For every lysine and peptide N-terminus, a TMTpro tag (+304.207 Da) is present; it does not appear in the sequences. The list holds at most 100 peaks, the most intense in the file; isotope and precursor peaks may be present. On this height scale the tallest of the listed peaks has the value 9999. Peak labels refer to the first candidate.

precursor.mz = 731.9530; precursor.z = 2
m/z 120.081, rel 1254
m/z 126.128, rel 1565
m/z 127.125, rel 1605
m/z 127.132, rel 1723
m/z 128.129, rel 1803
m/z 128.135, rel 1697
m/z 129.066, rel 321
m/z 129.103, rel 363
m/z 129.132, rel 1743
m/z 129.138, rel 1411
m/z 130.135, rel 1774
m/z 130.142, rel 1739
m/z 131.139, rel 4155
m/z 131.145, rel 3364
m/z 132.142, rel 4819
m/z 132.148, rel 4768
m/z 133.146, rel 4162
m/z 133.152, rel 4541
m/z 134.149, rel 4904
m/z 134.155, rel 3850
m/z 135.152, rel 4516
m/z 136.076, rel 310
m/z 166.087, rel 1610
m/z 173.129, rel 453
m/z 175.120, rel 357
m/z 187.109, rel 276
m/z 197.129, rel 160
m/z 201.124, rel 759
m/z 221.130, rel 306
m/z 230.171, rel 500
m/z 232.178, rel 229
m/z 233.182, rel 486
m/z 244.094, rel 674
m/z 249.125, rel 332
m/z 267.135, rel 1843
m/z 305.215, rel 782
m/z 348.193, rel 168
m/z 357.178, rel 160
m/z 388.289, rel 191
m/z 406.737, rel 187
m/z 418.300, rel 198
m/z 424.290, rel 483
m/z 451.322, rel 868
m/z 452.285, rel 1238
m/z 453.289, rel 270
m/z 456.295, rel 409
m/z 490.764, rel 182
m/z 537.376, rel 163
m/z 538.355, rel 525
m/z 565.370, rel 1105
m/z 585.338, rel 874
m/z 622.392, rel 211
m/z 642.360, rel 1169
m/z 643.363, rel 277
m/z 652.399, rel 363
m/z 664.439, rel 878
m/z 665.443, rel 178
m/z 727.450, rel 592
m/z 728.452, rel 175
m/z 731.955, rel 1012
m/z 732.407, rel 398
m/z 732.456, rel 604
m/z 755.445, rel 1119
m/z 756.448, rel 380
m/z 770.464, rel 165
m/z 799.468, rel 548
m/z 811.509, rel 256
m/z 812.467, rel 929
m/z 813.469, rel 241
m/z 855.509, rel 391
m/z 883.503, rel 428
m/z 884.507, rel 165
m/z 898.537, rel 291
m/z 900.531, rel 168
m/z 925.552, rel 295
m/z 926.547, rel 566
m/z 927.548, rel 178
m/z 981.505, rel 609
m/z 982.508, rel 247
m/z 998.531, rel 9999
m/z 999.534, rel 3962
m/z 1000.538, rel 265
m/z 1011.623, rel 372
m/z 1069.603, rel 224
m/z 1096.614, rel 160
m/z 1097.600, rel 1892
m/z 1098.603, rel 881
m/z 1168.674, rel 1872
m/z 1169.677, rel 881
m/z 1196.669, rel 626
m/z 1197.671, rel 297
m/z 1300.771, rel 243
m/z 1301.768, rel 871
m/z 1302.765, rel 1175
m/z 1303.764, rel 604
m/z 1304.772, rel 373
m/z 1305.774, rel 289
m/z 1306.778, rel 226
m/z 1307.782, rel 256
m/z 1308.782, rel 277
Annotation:
- y1 +K, 451.322
- y2 +S, 538.355
- y3 +N, 652.399
- y4 +F, 799.468
- y5 +V, 898.537
- y6 +L, 1011.623
- b1 +F, 452.285
- b2 +L, 565.370
- b3 +V, 664.439
- b4 +F, 811.509
- b5 +N, 925.552
- a1, 424.290
- a2, 537.376
- p^2+, 731.955
- imm(F), 120.081
- whole tag, 305.215
- reporter ion, 126.128
- reporter ion, 127.125
- reporter ion, 127.132
- reporter ion, 128.129
- reporter ion, 128.135
- reporter ion, 129.132
- reporter ion, 129.138
- reporter ion, 130.135
- reporter ion, 130.142
- reporter ion, 131.139
- reporter ion, 131.145
- reporter ion, 132.142
- reporter ion, 132.148
- reporter ion, 133.146
- reporter ion, 133.152
- reporter ion, 134.149
- reporter ion, 134.155
- reporter ion, 135.152
- b1 iso1, 453.289
- b3 iso1, 665.443
- p^2+ iso1, 732.456
First choice: FLVFNSK
How sure: more likely than not, 75%
Lower-ranked matches: none found
Precursor neutral mass: 1461.891 Da

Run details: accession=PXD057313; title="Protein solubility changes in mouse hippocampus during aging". The sample derives from Mus musculus. Conditions of this sample: run type: fraction series; material: hippocampus; fraction: 34. Protein digestion was performed with trypsin. The measurements used Orbitrap Exploris 480 as the mass spectrometer and HCD for fragmentation.